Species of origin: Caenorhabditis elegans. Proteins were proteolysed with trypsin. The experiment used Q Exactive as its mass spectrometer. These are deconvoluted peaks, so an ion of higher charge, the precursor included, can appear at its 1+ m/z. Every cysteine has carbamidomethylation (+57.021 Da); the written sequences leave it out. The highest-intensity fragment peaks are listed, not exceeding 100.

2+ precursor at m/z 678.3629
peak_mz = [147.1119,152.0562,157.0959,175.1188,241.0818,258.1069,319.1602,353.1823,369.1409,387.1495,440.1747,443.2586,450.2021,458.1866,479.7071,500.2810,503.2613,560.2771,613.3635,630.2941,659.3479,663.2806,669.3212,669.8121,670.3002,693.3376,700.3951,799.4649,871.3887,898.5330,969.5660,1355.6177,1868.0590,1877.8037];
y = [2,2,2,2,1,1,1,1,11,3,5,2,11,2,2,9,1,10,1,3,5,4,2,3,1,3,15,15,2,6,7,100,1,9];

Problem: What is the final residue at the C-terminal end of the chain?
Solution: K (lysine).

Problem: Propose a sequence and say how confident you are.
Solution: EEQAVVSLGPQAK
Probability: 0.99

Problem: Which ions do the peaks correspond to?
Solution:
- 700.3951: y(7)
- 799.4649: y(8)
- 369.1409: b(3)-H2O
- 500.2810: y(5)
- 969.5660: y(10)
- 898.5330: y(9)
- 440.1747: b(4)-H2O
- 387.1495: b(3)
- 458.1866: b(4)
- 443.2586: y(4)
- 147.1119: y(1)
- 241.0818: b(2)-H2O
- 613.3635: y(6)

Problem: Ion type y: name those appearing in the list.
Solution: y1, y4, y5, y6, y7, y8, y9 and y10.

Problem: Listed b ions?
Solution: b3 and b4.